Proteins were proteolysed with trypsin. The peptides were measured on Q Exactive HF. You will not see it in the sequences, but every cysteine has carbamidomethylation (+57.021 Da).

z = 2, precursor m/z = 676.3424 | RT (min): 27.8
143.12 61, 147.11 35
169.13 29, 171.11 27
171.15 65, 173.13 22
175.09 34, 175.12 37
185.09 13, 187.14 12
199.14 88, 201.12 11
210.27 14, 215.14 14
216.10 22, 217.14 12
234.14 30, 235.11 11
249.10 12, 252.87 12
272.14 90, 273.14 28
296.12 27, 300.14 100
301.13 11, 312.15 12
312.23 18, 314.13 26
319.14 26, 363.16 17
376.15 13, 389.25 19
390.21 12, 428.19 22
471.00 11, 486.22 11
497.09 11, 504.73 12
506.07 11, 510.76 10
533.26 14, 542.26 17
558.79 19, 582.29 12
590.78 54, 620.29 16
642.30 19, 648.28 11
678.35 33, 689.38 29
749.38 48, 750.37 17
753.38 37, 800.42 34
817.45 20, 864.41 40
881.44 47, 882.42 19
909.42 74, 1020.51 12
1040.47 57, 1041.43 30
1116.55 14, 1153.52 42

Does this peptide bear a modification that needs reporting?
None to report.

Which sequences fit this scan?
VVIMCASSDTIR [99%]

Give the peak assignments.
a2 at 171.15, y1 at 175.12, b2 at 199.14, b3 at 312.23, y3 at 389.25, y6 at 678.35, y7 at 749.38, y8 at 909.42, y9 at 1040.47, y10 at 1153.52

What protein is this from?
Atrial natriuretic peptide receptor 3 (NPR3, P17342), residues 257 to 268.

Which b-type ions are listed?
b2 and b3.